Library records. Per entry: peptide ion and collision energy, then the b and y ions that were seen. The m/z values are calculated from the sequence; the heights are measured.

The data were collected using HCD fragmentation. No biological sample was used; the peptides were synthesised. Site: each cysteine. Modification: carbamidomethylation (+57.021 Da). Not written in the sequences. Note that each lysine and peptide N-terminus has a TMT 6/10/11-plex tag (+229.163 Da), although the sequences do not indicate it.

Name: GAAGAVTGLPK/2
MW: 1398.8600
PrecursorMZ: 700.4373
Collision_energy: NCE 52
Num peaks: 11
287.192 619 b1+
358.229 649 b2+
376.276 440 y1+
429.266 380 b3+
473.328 679 y2+
486.287 999 b4+
557.324 989 b5+
643.434 50 y4+
656.393 280 b6+
757.441 130 b7+
814.462 80 b8+

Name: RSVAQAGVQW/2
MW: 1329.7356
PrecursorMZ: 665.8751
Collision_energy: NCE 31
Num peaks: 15
205.097 80 y1+
333.156 110 y2+
386.237 60 b5++
421.756 50 b6++
450.267 360 b7++
499.801 400 b8++
560.283 10 y5+
563.830 999 b9++
572.372 30 b3+
643.409 60 b4+
771.467 100 b5+
842.505 80 b6+
899.526 290 b7+
998.594 430 b8+
1126.653 150 b9+

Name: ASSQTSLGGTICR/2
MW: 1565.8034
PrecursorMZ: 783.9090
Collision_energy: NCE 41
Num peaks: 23
175.119 999 y1+
301.207 877 b1+
335.150 278 y2+
388.239 522 b2+
448.234 178 y3+
475.271 411 b3+
549.281 89 y4+
603.330 699 b4+
606.303 166 y5+
663.324 411 y6+
704.378 577 b5+
776.408 266 y7+
791.410 899 b6+
863.440 377 y8+
904.494 289 b7+
961.515 255 b8+
964.488 344 y9+
1018.537 355 b9+
1092.547 189 y10+
1119.584 300 b10+
1179.579 266 y11+
1232.668 33 b11+
1266.611 477 y12+

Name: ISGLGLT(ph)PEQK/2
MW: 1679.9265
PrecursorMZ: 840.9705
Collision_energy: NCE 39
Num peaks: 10
343.254 549 b1+
376.276 579 y1+
430.286 220 b2+
487.308 410 b3+
504.334 350 y2+
600.392 300 b4+
633.377 90 y3+
657.413 420 b5+
730.430 999 y4+
770.497 210 b6+

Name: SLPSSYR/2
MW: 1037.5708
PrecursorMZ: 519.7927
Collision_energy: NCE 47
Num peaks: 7
175.119 999 y1+
317.202 400 b1+
338.182 70 y2+
430.286 509 b2+
609.299 210 y5+
614.371 140 b4+
701.403 130 b5+

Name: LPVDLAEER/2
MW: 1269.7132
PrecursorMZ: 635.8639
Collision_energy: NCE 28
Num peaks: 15
175.119 280 y1+
304.162 529 y2+
343.254 999 b1+
440.307 10 b2+
464.740 30 y8++
504.241 20 y4+
539.375 30 b3+
617.325 679 y5+
654.402 619 b4+
732.352 30 y6+
767.486 70 b5+
838.524 80 b6+
928.473 709 y8+
967.566 210 b7+
1096.609 80 b8+

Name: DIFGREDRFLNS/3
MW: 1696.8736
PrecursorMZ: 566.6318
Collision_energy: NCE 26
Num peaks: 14
106.050 60 y1+
220.093 90 y2+
345.197 360 b1+
409.740 150 b5++
458.281 140 b2+
474.261 130 b6++
531.775 649 b7++
547.273 40 y9++
605.350 80 b3+
636.346 380 y5+
662.371 60 b4+
677.349 999 y11++
751.373 110 y6+
880.416 110 y7+

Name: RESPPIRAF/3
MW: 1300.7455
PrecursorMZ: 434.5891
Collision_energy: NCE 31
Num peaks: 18
166.086 160 y1+
193.639 120 b1++
237.123 60 y2+
258.161 200 b2++
301.677 270 b3++
302.184 90 y5++
350.203 110 b4++
350.711 140 y6++
393.224 40 y3+
398.729 190 b5++
455.271 210 b6++
506.309 140 y4+
602.346 50 b3+
603.361 999 y5+
700.414 559 y6+
787.446 170 y7+
909.536 20 b6+
916.489 50 y8+

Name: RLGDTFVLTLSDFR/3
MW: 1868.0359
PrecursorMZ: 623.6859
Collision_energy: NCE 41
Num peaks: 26
175.119 200 y1+
193.639 30 b1++
278.692 10 b3++
322.187 999 y2+
336.206 549 b4++
386.271 20 b1+
386.729 150 b5++
437.214 10 y3+
460.264 260 b6++
509.798 210 b7++
524.246 80 y4+
556.377 10 b3+
566.340 100 b8++
616.864 50 b9++
637.330 90 y5+
671.404 140 b4+
738.378 220 y6+
772.451 60 b5+
774.435 30 b12++
851.462 190 y7+
919.520 150 b6+
950.531 60 y8+
1018.588 80 b7+
1097.599 20 y9+
1131.672 10 b8+
1198.647 30 y10+

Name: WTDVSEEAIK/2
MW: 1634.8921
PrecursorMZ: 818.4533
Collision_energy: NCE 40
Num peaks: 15
376.276 859 y1+
416.250 420 b1+
489.360 240 y2+
517.297 150 b2+
560.397 210 y3+
632.324 999 b3+
689.440 120 y4+
731.393 190 b4+
905.514 110 y6+
947.467 110 b6+
1004.583 70 y7+
1076.510 150 b7+
1147.547 90 b8+
1220.657 40 y9+
1260.631 30 b9+

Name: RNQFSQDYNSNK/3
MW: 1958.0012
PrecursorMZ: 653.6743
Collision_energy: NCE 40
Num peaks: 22
193.639 30 b1++
250.661 70 b2++
314.690 70 b3++
376.276 320 y1+
386.271 50 b1+
388.224 30 b4++
431.740 70 b5++
490.319 200 y2+
495.770 110 b6++
500.314 100 b2+
553.283 999 b7++
577.351 360 y3+
628.373 30 b3+
634.815 70 b8++
691.394 280 y4+
691.836 90 b9++
775.441 50 b4+
854.457 210 y5+
862.473 60 b5+
969.484 70 y6+
990.532 50 b6+
1105.559 240 b7+

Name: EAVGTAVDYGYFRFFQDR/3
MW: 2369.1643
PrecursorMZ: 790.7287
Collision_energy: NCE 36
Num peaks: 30
175.119 490 y1+
290.146 30 y2+
359.213 160 b1+
418.204 20 y3+
430.250 180 b2+
508.259 20 y7++
529.318 160 b3+
565.273 50 y4+
586.340 80 b4+
589.791 10 y8++
618.301 30 y9++
687.387 150 b5+
699.833 999 y10++
712.341 100 y5+
758.425 729 b6+
806.881 10 y12++
829.922 40 b13++
857.493 70 b7+
892.923 10 y14++
903.457 10 b14++
921.434 100 y15++
970.968 50 y16++
972.520 440 b8+
976.991 10 b15++
1006.487 130 y17++
1041.020 20 b16++
1098.534 220 b17++
1135.583 20 b9+
1192.605 40 b10+
1398.659 20 y10+

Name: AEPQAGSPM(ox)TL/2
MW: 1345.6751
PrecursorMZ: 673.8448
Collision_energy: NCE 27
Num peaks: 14
233.150 110 y2+
301.207 10 b1+
380.185 30 y3+
430.250 120 b2+
477.238 709 y4+
564.270 40 y5+
621.291 20 y6+
655.361 130 b4+
692.328 20 y7+
726.398 200 b5+
783.420 120 b6+
870.452 999 b7+
917.440 20 y9+
1114.540 60 b9+